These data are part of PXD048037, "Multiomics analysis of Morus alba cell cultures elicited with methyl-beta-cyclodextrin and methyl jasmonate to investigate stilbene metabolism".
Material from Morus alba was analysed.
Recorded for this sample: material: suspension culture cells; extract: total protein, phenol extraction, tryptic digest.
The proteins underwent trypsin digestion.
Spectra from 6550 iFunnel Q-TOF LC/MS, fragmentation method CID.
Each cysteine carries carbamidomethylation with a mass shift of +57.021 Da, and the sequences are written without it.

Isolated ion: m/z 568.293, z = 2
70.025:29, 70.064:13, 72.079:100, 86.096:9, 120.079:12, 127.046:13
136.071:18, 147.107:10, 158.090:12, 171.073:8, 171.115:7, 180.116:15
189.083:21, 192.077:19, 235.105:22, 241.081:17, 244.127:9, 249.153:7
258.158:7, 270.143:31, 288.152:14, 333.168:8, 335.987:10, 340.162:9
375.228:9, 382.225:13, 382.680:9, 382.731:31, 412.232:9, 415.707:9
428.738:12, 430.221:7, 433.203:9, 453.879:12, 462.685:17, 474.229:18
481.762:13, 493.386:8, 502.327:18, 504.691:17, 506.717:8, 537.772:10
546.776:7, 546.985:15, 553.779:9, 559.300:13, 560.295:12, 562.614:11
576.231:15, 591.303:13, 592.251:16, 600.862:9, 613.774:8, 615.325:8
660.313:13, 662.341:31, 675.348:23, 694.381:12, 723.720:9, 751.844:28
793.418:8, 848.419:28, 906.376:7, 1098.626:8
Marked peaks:
V immonium: 72.079
L/I immonium: 86.096
y1-NH3: 158.090
b2-H2O: 171.073
b2: 189.083
b3-H2O: 270.143
b3: 288.152
y3: 375.228
y7-H2O^2: 415.707
b4: 474.229
y5: 591.303
y6: 662.341
y7: 848.419
Proposed sequence: STVWADTLSR - 90%
Modified residues: none; Calculated monoisotopic mass: 1134.5669 Da; Explained intensity: 32%; Bond coverage: 5 of 9; Precursor neutral mass: 1134.571 Da; Order taken from the database: S1-T2, D6-T7, L8-R10